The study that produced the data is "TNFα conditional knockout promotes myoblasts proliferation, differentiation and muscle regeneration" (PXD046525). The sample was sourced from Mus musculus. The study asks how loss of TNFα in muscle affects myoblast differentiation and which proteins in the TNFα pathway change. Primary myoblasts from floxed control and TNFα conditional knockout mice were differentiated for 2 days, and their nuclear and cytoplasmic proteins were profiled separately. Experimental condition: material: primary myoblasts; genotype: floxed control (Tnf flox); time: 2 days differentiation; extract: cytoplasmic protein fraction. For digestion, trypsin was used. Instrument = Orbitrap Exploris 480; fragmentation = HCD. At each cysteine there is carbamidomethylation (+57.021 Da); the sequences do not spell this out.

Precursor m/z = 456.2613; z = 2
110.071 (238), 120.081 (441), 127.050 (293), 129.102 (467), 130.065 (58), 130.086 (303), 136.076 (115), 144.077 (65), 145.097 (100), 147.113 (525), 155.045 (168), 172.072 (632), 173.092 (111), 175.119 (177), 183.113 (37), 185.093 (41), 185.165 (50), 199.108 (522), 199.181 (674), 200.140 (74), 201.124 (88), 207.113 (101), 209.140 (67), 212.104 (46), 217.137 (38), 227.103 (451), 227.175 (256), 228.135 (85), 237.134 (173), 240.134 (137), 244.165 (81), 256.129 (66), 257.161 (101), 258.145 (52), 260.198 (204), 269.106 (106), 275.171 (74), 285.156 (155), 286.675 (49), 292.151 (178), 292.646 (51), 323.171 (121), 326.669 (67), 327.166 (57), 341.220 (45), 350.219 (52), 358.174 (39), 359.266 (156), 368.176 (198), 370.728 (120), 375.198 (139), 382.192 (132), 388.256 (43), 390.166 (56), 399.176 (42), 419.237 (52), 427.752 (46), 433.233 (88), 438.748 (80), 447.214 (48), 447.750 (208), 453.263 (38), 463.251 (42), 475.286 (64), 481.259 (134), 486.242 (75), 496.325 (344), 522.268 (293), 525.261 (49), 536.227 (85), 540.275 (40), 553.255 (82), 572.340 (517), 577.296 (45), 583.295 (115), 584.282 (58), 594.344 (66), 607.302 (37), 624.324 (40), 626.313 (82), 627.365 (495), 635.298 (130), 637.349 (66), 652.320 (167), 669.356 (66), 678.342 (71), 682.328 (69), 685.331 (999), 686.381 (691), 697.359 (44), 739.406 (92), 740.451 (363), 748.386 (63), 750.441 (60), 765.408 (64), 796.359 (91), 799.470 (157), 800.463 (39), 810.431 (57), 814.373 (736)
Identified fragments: y1 147.113; y2 260.198; y3 359.266; y4 496.325; y5 627.365; y6 740.451; y6^2 370.728; y7^2 427.752; b2 172.072; b3 285.156; b5 553.255; b6 652.320; b6^2 326.669; b7 765.408; y1-18 129.102; y1-17 130.086; y7-17^2 419.237; b2-17 155.045; b5-17 536.227; b6-17 635.298; b7-17 748.386; a2 144.077; a3 257.161; a5 525.261; precursor-17^2 447.750; int. HVL 350.219; int. MHV 368.176; int. LMH 382.192; int. LMHV 481.259; Imm-H 110.071
Leading candidate: GNLMHVLK - 0.99
Modified residues: none
Molecular formula: C40H70N12O10S
Monoisotopic mass: 910.5059 Da
Share of listed intensity explained: 36%
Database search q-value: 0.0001
Species: Mus musculus
Order taken from the database: none
Probable second peptide in the scan: LLNPSLQK/2 at m/z 456.78, with b2 227.175; y2 275.171; b3 341.220; y3 388.256; y4 475.286; y5 572.340; y6 686.381; y7 799.470